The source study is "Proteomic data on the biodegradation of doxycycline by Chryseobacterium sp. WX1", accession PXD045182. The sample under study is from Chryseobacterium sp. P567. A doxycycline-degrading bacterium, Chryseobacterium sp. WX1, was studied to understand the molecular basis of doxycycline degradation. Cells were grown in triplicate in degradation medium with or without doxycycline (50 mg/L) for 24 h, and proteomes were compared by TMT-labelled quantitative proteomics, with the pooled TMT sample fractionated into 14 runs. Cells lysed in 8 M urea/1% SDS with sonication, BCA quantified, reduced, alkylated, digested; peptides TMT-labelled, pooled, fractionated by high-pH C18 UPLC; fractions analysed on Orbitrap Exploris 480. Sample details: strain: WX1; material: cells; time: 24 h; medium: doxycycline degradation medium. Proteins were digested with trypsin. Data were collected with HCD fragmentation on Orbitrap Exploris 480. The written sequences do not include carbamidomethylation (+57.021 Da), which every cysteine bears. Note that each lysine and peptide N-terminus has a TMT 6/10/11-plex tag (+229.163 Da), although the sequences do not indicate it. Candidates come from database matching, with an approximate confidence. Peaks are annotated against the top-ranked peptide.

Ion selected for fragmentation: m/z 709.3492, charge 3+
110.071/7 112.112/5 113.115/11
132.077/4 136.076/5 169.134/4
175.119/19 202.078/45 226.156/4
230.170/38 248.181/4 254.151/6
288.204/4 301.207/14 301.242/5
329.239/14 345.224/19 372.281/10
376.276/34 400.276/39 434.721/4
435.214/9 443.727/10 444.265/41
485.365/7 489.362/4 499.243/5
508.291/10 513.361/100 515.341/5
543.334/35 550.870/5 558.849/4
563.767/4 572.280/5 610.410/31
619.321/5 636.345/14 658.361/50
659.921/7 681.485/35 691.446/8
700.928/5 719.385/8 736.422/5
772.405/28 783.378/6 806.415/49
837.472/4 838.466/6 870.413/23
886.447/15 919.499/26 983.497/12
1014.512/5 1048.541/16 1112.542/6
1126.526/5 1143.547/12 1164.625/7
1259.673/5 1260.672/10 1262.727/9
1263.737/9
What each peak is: 136.076 [imm(Y)]; 175.119 [y1]; 230.170 [cleaved tag]; 288.204 [y2]; 301.242 [a1]; 329.239 [b1]; 345.224 [y3]; 444.265 [b2]; 508.291 [y4]; 515.341 [a3]; 543.334 [b3]; 619.321 [y5-NH3]; 636.345 [y5]; 658.361 [b4]; 719.385 [y6-CH4SO]; 772.405 [b5]; 783.378 [y6]; 806.415 [y7-CH4SO]; 870.413 [y7]; 886.447 [b6]; 919.499 [y8-CH4SO]; 983.497 [y8]; 1014.512 [b7]; 1048.541 [y9-CH4SO]; 1112.542 [y9]; 1126.526 [b8-NH3]; 1143.547 [b8]
Candidate: VDVDNNQEISM[+15.9949]QYGIR (confident)
Monoisotopic mass: 2125.0313 Da; Matched intensity: 49%; Bonds covered: 15 of 15; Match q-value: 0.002